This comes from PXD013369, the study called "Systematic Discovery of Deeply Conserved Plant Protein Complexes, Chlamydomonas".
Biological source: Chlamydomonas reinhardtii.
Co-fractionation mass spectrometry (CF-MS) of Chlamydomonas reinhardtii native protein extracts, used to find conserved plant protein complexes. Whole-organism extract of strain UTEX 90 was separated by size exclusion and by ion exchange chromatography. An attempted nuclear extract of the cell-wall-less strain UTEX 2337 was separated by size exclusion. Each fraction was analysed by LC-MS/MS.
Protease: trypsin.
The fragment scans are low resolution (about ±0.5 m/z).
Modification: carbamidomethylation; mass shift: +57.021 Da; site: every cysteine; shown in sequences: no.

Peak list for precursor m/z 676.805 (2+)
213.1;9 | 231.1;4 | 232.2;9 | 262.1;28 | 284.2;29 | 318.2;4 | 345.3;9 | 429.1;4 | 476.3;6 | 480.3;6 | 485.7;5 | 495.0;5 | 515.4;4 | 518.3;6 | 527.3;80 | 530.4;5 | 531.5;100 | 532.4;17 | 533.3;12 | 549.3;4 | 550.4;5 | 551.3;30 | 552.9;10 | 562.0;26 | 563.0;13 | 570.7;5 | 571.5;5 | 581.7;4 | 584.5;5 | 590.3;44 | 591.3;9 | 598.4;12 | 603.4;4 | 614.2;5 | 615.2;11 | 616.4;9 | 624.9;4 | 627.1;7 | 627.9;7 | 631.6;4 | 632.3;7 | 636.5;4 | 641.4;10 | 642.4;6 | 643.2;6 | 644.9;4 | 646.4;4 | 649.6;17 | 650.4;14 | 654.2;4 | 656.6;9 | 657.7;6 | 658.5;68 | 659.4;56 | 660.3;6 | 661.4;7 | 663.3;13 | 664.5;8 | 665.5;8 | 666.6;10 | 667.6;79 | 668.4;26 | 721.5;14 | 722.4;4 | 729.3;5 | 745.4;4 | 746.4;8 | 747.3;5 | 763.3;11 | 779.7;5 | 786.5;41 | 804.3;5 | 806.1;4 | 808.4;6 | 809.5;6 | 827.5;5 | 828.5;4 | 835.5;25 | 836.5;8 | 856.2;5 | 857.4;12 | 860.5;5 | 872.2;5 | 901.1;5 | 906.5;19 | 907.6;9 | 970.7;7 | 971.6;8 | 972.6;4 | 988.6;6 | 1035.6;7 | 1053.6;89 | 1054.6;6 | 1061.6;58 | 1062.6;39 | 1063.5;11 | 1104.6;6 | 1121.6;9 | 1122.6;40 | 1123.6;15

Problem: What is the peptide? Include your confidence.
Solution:
- VMSEANMGGMLGR | secure

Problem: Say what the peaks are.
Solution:
b2-H2O 213.1
b2 231.1
y2 232.2
b3 318.2
y3 345.3
b4-H2O 429.1
y4 476.3
y5-H2O 515.4
b5 518.3
y5 533.3
y11²⁺ 562.0
y6 590.3
y6 M+1 591.3
b6-H2O 614.2
b6-NH3 615.2
b6 632.3
precursor-H2O²⁺ 667.6
y7 721.5
y7 M+1 722.4
b7-H2O 745.4
b7-NH3 746.4
b7-NH3 M+1 747.3
b7 763.3
y8 835.5
y8 M+1 836.5
y9 906.5
y9 M+1 907.6
y10 1035.6
b11 1121.6
y11 1122.6
y11 M+1 1123.6

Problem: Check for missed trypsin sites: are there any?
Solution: No missed cleavages.